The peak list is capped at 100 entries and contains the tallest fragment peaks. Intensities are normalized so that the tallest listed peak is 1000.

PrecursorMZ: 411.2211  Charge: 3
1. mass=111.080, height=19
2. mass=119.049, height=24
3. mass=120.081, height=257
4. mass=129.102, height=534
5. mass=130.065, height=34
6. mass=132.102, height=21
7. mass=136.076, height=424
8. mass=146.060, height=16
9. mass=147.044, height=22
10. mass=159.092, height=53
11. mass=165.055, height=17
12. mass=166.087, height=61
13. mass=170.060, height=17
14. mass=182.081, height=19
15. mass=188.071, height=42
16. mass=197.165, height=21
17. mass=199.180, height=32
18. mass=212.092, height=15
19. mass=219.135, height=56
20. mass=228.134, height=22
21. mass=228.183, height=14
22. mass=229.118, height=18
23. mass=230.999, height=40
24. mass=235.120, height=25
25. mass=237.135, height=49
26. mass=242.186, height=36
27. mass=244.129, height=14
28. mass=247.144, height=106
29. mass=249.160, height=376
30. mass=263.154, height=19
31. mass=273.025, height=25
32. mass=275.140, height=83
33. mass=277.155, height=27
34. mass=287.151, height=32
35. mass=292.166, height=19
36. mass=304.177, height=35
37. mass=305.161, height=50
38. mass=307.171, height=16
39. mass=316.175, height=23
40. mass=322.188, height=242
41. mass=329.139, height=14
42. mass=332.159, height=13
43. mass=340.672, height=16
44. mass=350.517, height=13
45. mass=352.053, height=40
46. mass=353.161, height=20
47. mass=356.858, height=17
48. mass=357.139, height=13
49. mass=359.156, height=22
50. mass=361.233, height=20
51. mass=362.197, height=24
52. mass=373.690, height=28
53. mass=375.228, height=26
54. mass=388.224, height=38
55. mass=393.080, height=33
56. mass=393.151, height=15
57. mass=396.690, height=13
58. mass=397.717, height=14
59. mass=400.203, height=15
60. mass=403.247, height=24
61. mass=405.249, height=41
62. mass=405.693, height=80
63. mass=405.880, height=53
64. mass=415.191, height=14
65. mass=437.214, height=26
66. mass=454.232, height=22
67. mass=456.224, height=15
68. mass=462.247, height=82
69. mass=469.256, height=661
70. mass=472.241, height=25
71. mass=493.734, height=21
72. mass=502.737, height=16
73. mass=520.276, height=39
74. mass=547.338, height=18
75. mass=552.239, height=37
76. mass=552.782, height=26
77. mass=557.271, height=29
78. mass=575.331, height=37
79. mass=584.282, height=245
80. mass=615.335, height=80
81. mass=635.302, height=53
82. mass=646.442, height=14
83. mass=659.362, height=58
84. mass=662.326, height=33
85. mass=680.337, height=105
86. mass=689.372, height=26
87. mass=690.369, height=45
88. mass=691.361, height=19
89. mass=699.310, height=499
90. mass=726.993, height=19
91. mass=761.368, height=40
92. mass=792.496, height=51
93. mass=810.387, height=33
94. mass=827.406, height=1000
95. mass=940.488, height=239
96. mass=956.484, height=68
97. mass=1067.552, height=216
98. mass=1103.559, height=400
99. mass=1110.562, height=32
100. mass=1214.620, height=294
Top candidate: KYIKDDFRF 0.99
Modified residues: none
Formula: C59H86N14O15
Calculated monoisotopic mass: 1230.6397 Da
Precursor error: +1.4 ppm
From protein: Serine/threonine-protein kinase RIO3 (RIOK3, O14730)
Location: 304-312
Organism: Homo sapiens
Neutral mass: 1230.641 Da
Peak identities: 120.08 imm. F, 136.08 imm. Y, 166.09 y1, 242.19 internal-IK, 244.13 internal-KD, 249.16 internal-YI-CO, 275.14 b2-NH3, 277.16 internal-YI, 292.17 b2, 304.18 y2-H2O, 305.16 y2-NH3, 316.18 b5-NH3^2+, 322.19 y2, 359.16 internal-KDD, 373.69 b6-NH3^2+, 388.22 b3-NH3, 405.25 b3, 405.69 y6-NH3^2+, 469.26 y3, 472.24 internal-IKDD, 520.28 internal-YIKD, 584.28 y4, 699.31 y5, 827.41 y6, 940.49 y7, 1103.56 y8

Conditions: Sampled organism(s): Homo sapiens. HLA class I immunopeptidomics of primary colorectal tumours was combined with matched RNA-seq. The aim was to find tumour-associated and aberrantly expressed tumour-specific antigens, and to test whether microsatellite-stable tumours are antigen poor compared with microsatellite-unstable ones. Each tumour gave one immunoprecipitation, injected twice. Recorded for this sample: material: primary tumor tissue (colon); clinical group: colorectal adenocarcinoma; extract: HLA class I peptides (W6/32 immunoprecipitation). Protease: none. The instrument was Orbitrap Ascend.